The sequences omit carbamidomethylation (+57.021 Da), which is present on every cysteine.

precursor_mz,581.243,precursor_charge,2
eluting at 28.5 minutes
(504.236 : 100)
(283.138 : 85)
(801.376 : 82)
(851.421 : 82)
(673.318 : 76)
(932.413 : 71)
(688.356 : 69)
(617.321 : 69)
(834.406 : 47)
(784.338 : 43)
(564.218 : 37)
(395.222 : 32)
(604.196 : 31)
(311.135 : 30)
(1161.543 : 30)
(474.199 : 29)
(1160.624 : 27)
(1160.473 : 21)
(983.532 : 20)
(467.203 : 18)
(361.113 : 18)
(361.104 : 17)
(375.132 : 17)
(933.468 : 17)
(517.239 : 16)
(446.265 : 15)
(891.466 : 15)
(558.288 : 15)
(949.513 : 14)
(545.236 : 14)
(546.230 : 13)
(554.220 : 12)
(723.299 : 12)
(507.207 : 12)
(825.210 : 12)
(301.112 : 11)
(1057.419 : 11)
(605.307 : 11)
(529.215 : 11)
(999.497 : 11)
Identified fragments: 395.222 y3 +FTK, 558.288 y4 +Y, 673.318 y5 +D, 801.376 y6 +Q, 932.413 y7 +M, 361.113 b3 +NDM, 604.196 b5 +QD, 784.338 y6-NH3, 375.132 DMQ internal, 554.220 QDYF internal
Assignment: NDMQDYFTK
Assignment confidence: near certain
Monoisotopic mass: 1160.4808 Da; Intensity explained: 31%; Bonds covered: 5 of 8; Precursor neutral mass: 1160.471 Da; Cleavage: one end was not made by the enzyme

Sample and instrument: Digestion of the proteins employed trypsin.